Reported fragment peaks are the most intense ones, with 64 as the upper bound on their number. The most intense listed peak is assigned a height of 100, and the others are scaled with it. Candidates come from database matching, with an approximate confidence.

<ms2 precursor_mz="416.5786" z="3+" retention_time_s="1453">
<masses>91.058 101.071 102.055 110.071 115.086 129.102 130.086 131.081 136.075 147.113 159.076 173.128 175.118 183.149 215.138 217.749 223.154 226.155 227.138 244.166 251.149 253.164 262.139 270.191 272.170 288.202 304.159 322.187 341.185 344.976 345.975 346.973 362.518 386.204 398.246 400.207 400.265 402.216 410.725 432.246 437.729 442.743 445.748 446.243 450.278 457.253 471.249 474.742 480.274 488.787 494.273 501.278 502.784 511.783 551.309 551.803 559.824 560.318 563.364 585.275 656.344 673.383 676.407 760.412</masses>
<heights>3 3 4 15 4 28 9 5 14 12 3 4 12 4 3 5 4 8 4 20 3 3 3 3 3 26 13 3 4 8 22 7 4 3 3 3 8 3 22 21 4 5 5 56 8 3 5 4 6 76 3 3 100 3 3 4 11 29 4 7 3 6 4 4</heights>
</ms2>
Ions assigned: 147.113: y1+ +K | 244.166: y2+ +P | 270.191: b2+ +RL | 501.278: b5+ +GSS | 410.725: b7++ +YR | 446.243: b8++ +A | 502.784: b9++ +L | 551.309: b10++ +P | 129.102: y1-H2O+ | 130.086: y1-NH3+ | 226.155: y2-H2O+ | 227.138: y2-NH3+ | 253.164: b2-NH3+ | 402.216: b7-NH3++ | 437.729: b8-NH3++ | 494.273: b9-NH3++ | 136.075: Y immonium
Putative IDs:
1) RLGSSYRALPK, 0.75
2) RIGSSYRALPK, 0.25
The I/L forms fit the peaks equally well.

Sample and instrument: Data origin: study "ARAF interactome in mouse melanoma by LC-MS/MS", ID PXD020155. The sample is from Mus musculus. Conditions of this sample: strain: NRAS-mutated mouse melanoma cells; material: cultured melanoma cells; medium: HAM F-12 with 10% fetal bovine serum; extract: anti-ARAF immunoprecipitation, on-bead tryptic digest. enzyme=trypsin. The measurements used Q Exactive HF-X as the mass spectrometer and HCD for fragmentation.